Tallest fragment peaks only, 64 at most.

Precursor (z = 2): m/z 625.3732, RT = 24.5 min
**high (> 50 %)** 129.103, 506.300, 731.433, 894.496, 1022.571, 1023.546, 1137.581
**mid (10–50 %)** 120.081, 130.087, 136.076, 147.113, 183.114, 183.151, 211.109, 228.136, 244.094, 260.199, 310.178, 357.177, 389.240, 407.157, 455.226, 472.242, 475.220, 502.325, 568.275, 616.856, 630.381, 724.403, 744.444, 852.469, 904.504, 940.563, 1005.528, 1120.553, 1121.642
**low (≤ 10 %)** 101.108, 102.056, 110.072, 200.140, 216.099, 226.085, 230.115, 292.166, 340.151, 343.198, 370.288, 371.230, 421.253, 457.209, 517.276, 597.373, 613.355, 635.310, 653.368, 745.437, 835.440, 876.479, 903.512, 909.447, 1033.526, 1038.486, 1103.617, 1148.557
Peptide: KVGLQAFPVYK
Probability correct: 0.99
Other possibilities: n/a
Modified residues: none; Formula: C61H96N14O14; Error: +7.0 ppm; Intensity explained: 40%; Bonds covered: 9 of 10; Source protein: Large ribosomal subunit protein uL3 (rpl3, Q6LX10); Protein positions: 36-46; Observed mass: 1248.732 Da; Order taken from the database: G3-L4
Marked peaks:
  101.108 a1
  120.081 immonium F
  129.103 y1-H2O
  130.087 y1-NH3
  136.076 immonium Y
  147.113 y1
  292.166 y2-H2O
  310.178 y2
  421.253 b8(2+)
  506.300 y4
  597.373 b6
  616.856 precursor-NH3(2+)
  653.368 y5
  724.403 y6
  744.444 b7
  835.440 y7-NH3
  852.469 y7
  940.563 b9
  1022.571 y9
  1103.617 b10
  1121.642 y10
Probable co-eluting peptide: INEYTQIELK, charge 2, m/z 625.84; its peaks: b2 228.136, y2 260.199, b3 357.177, y3 389.240, y4 502.325, y5 630.381, y6 731.433, y7 894.496, y8 1023.546, y9 1137.581

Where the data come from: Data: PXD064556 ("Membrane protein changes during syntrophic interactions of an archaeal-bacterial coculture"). Organisms in this study: Nitratidesulfovibrio vulgaris str. Hildenborough and Methanococcus maripaludis S2. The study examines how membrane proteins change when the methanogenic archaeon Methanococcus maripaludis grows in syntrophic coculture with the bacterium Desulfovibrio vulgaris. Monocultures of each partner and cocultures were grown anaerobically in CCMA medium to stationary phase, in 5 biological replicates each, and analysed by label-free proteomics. The sample: material: whole cells; medium: CCMA medium, anaerobic, 37 °C; time: stationary phase. The digesting enzyme was trypsin. Tandem mass spectra were obtained on Orbitrap Exploris 480 by means of HCD fragmentation.